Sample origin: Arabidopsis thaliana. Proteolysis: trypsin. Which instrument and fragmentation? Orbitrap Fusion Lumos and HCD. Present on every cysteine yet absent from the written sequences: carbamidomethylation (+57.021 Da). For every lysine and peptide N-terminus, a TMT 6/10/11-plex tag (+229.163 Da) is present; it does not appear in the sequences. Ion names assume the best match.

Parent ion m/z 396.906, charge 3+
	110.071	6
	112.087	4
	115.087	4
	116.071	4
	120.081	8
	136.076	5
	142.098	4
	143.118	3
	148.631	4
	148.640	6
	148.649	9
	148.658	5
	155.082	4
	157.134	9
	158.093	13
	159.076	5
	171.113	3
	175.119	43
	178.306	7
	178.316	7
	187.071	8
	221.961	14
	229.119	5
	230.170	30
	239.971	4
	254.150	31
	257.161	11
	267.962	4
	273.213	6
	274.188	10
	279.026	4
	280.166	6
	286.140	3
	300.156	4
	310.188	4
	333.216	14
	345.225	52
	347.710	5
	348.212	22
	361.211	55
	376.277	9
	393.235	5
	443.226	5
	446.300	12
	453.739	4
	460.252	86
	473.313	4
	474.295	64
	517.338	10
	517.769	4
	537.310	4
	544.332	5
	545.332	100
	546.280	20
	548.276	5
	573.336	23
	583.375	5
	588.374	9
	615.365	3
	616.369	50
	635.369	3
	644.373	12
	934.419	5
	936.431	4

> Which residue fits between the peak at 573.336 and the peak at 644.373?
With a residue mass of 71.037, alanine (A) matches the gap of 71.037.

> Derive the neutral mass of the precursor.
Multiplying (m/z − 1.00728) by 3 gives a neutral mass of 1187.696 Da.

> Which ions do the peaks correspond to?
175.119 [y1]; 274.188 [y2]; 345.225 [y3]; 460.252 [y4]; 573.336 [y5]; 644.373 [y6]; 361.211 [b1]; 474.295 [b2]; 545.332 [b3]; 616.369 [b4]; 158.093 [y1-NH3]; 257.161 [y2-NH3]; 443.226 [y4-NH3]; 333.216 [a1]; 446.300 [a2]; 517.338 [a3]; 588.374 [a4]; 143.118 [AV-CO internal]; 159.076 [DA-CO internal]; 171.113 [AV internal]; 187.071 [DA internal]; 229.119 [ID internal]; 286.140 [DAV internal]; 300.156 [AID internal]; 112.087 [imm R-NH3]; 230.170 [intact tag]

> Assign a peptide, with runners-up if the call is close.
MIAAIDAVR
Confidence in the match: 0.99

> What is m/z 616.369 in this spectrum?
m/z 616.369, ion b4, the first 4 residues (MIAA), charge 1+.

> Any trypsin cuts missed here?
Missed sites: 0.

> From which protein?
Chorismate synthase, chloroplastic (EMB1144, P57720), residues 245 to 253; number of other genes with the same peptide: 1.

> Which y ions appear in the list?
y1, y2, y3, y4, y5 and y6.